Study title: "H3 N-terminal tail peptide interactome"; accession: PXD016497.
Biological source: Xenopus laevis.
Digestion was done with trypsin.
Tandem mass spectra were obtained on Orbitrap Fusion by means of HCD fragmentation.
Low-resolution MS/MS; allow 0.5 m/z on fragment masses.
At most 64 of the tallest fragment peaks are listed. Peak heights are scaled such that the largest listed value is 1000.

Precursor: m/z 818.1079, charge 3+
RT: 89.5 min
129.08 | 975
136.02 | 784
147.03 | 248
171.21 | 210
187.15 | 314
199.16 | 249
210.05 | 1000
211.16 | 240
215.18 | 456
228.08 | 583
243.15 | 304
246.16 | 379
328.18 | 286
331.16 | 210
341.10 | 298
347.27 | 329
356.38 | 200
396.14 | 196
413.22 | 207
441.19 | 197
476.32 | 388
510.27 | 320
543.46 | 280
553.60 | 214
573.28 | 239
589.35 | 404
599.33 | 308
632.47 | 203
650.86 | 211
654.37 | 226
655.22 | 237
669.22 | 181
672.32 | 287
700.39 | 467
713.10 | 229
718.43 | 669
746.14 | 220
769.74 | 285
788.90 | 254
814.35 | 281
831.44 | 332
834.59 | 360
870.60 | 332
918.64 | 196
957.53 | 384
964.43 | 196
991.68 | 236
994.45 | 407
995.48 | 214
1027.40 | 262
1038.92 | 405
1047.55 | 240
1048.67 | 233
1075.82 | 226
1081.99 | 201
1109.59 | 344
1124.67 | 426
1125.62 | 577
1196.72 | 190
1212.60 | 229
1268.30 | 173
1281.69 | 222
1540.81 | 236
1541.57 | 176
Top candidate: GSTITLVLKEEATDYLELETVK - confident
Mods: none
Chemical formula: C109H182N24O39
Share of listed intensity explained: 42%
Backbone bonds with an ion: 12 of 21
Precursor neutral mass: 2451.302 Da
Fragment matches: 129.08 (y1-H2O) | 136.02 (imm(Y)) | 718.43 (y6) | 228.08 (b3-H2O) | 700.39 (y6-H2O) | 994.45 (y8) | 589.35 (y5) | 476.32 (y4) | 246.16 (y2 or b3) | 834.59 (y14 2+) | 1109.59 (y9) | 831.44 (y7) | 347.27 (y3) | 341.10 (b4-H2O) | 672.32 (b7 or b13 2+) | 147.03 (y1) | 1047.55 (y18 2+) | 573.28 (b6) | 654.37 (b7-H2O) | 1281.69 (y11) | 995.48 (y8 iso1) | 632.47 (y11-H2O 2+)